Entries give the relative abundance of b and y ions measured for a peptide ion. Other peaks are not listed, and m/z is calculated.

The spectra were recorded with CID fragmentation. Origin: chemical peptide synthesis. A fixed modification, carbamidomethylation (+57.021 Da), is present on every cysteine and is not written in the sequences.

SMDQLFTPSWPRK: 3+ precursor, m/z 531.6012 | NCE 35
-----
#1 200.637 2 <y3^2>
#2 219.080 58 <b2>
#3 293.677 1 <y4^2>
#4 303.214 2 <y2>
#5 334.107 25 <b3>
#6 337.193 2 <y5^2>
#7 385.719 44 <y6^2>
#8 400.267 9 <y3>
#9 436.243 36 <y7^2>
#10 462.165 19 <b4>
#11 509.777 200 <y8^2>
#12 566.319 69 <y9^2>
#13 575.249 30 <b5>
#14 586.346 5 <y4>
#15 630.348 116 <y10^2>
#16 673.378 3 <y5>
#17 687.862 1000 <y11^2>
#18 722.318 9 <b6>
#19 753.382 22 <y12^2>
#20 770.431 10 <y6>
#21 823.365 3 <b7>
#22 871.478 4 <y7>
#23 920.418 1 <b8>
#24 1007.450 1 <b9>
#25 1018.547 3 <y8>
#26 1131.631 1 <y9>
-----

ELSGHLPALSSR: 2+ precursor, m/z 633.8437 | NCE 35
-----
#1 175.119 1 <y1>
#2 243.134 20 <b2>
#3 262.151 57 <y2>
#4 319.169 2 <b6^2>
#5 330.166 20 <b3>
#6 349.183 190 <y3>
#7 372.224 6 <y7^2>
#8 387.187 21 <b4>
#9 403.214 17 <b8^2>
#10 440.754 235 <y8^2>
#11 462.267 104 <y4>
#12 469.264 181 <y9^2>
#13 503.272 67 <b10^2>
#14 512.780 744 <y10^2>
#15 524.246 528 <b5>
#16 533.304 167 <y5>
#17 569.322 433 <y11^2>
#18 630.357 301 <y6>
#19 637.330 22 <b6>
#20 734.383 19 <b7>
#21 743.441 1000 <y7>
#22 805.420 59 <b8>
#23 880.500 173 <y8>
#24 918.504 98 <b9>
#25 937.521 109 <y9>
#26 1005.536 26 <b10>
#27 1024.553 170 <y10>
#28 1092.568 32 <b11>
#29 1137.637 4 <y11>
-----

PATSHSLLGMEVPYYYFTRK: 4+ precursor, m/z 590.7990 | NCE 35
-----
#1 169.097 6 <b2>
#2 184.448 1 <y4^3>
#3 238.803 5 <y5^3>
#4 247.622 62 <b5^2>
#5 270.145 15 <b3>
#6 276.169 21 <y4^2>
#7 291.138 112 <b6^2>
#8 293.157 1 <y6^3>
#9 303.214 15 <y2>
#10 347.680 154 <b7^2>
#11 357.177 15 <b4>
#12 357.700 41 <y5^2>
#13 404.222 176 <b8^2>
#14 404.262 176 <y3>
#15 412.885 25 <y9^3>
#16 432.732 49 <b9^2>
#17 439.232 56 <y6^2>
#18 455.899 16 <y10^3>
#19 494.236 63 <b5>
#20 498.253 49 <b10^2>
#21 499.580 45 <y11^3>
#22 518.587 34 <y12^3>
#23 551.330 88 <y4>
#24 556.281 120 <y13^3>
#25 562.774 291 <b11^2>
#26 569.290 247 <y8^2>
#27 581.268 29 <b6>
#28 612.308 96 <b12^2>
#29 618.824 94 <y9^2>
#30 660.834 37 <b13^2>
#31 668.673 35 <y16^3>
#32 683.346 174 <y10^2>
#33 694.352 109 <b7>
#34 697.684 22 <y17^3>
#35 714.393 111 <y5>
#36 738.694 23 <b19^3>
#37 742.366 50 <b14^2>
#38 748.866 342 <y11^2>
#39 777.376 1000 <y12^2>
#40 807.436 43 <b8>
#41 823.898 27 <b15^2>
#42 833.919 571 <y13^2>
#43 864.457 29 <b9>
#44 877.457 56 <y6>
#45 890.461 89 <y14^2>
#46 905.429 8 <b16^2>
#47 933.977 51 <y15^2>
#48 978.964 6 <b17^2>
#49 995.498 19 <b10>
#50 1002.506 3 <y16^2>
#51 1029.488 2 <b18^2>
#52 1040.520 14 <y7>
#53 1096.546 1 <y18^2>
#54 1107.538 6 <b19^2>
#55 1124.541 13 <b11>
#56 1137.573 103 <y8>
#57 1223.609 12 <b12>
#58 1236.641 2 <y9>
#59 1365.684 2 <y10>
-----

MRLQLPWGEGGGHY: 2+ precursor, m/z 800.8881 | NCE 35
-----
#1 288.149 33 <b2>
#2 319.140 80 <y2>
#3 376.162 30 <y3>
#4 401.233 25 <b3>
#5 433.183 43 <y4>
#6 480.204 11 <y9^2>
#7 490.204 215 <y5>
#8 529.292 185 <b4>
#9 536.746 7 <y10^2>
#10 556.289 25 <b9^2>
#11 584.800 44 <b10^2>
#12 613.311 16 <b11^2>
#13 619.247 191 <y6>
#14 641.822 12 <b12^2>
#15 642.376 943 <b5>
#16 657.317 10 <y12^2>
#17 676.269 256 <y7>
#18 710.351 568 <b13^2>
#19 735.368 80 <y13^2>
#20 739.428 84 <b6>
#21 862.348 76 <y8>
#22 925.508 261 <b7>
#23 959.401 1000 <y9>
#24 982.529 102 <b8>
#25 1072.485 160 <y10>
#26 1111.572 380 <b9>
#27 1168.593 94 <b10>
#28 1200.543 21 <y11>
#29 1225.615 102 <b11>
#30 1282.636 288 <b12>
#31 1313.627 62 <y12>
#32 1419.695 4 <b13>
#33 1469.728 1 <y13>
-----

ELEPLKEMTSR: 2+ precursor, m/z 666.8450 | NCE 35
-----
#1 243.134 102 <b2>
#2 262.151 71 <y2>
#3 312.145 24 <y5^2>
#4 363.199 66 <y3>
#5 372.177 63 <b3>
#6 376.192 107 <y6^2>
#7 420.229 21 <b7^2>
#8 469.229 27 <b4>
#9 481.260 1000 <y8^2>
#10 494.239 283 <y4>
#11 545.782 140 <y9^2>
#12 579.789 137 <b10^2>
#13 582.313 119 <b5>
#14 602.324 479 <y10^2>
#15 623.282 576 <y5>
#16 710.408 83 <b6>
#17 751.377 285 <y6>
#18 839.451 62 <b7>
#19 864.461 93 <y7>
#20 961.514 895 <y8>
#21 970.491 42 <b8>
#22 1071.539 73 <b9>
#23 1090.556 206 <y9>
#24 1158.571 40 <b10>
#25 1203.640 62 <y10>
-----

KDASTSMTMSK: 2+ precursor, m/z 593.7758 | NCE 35
-----
#1 234.145 87 <y2>
#2 244.129 71 <b2>
#3 252.127 17 <b5^2>
#4 299.140 8 <y5^2>
#5 315.166 46 <b3>
#6 361.163 15 <b7^2>
#7 365.185 52 <y3>
#8 393.180 6 <y7^2>
#9 402.198 48 <b4>
#10 411.687 22 <b8^2>
#11 466.233 125 <y4>
#12 472.215 75 <y9^2>
#13 477.207 33 <b9^2>
#14 503.246 74 <b5>
#15 520.723 121 <b10^2>
#16 590.278 3 <b6>
#17 597.273 22 <y5>
#18 684.305 187 <y6>
#19 721.319 79 <b7>
#20 785.353 217 <y7>
#21 822.366 77 <b8>
#22 872.385 264 <y8>
#23 943.422 530 <y9>
#24 953.407 162 <b9>
#25 1040.439 204 <b10>
#26 1058.449 1000 <y10>
-----

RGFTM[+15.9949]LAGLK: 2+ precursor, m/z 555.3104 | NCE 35
-----
#1 214.130 11 <b2>
#2 251.173 6 <y5^2>
#3 260.197 119 <y2>
#4 305.144 19 <b5^2>
#5 317.218 311 <y3>
#6 361.198 71 <b3>
#7 361.686 71 <b6^2>
#8 375.215 18 <y7^2>
#9 388.255 188 <y4>
#10 397.205 78 <b7^2>
#11 425.716 207 <b8^2>
#12 448.749 11 <y8^2>
#13 462.246 45 <b4>
#14 477.260 8 <y9^2>
#15 482.258 88 <b9^2>
#16 501.340 149 <y5>
#17 609.281 119 <b5>
#18 648.375 32 <y6>
#19 722.365 167 <b6>
#20 749.423 92 <y7>
#21 793.403 469 <b7>
#22 850.424 825 <b8>
#23 896.491 16 <y8>
#24 953.512 121 <y9>
#25 963.508 1000 <b9>
-----

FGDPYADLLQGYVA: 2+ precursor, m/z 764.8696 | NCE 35
-----
#1 320.124 90 <b3>
#2 352.187 6 <y3>
#3 409.208 90 <y4>
#4 417.177 7 <b4>
#5 537.267 243 <y5>
#6 580.240 112 <b5>
#7 650.351 150 <y6>
#8 651.277 189 <b6>
#9 878.462 141 <y8>
#10 879.388 196 <b8>
#11 949.499 89 <y9>
#12 992.472 330 <b9>
#13 1112.562 3 <y10>
#14 1120.531 439 <b10>
#15 1177.552 460 <b11>
#16 1209.615 48 <y11>
#17 1324.642 7 <y12>
#18 1340.616 1000 <b12>
#19 1381.663 15 <y13>
#20 1439.684 4 <b13>
-----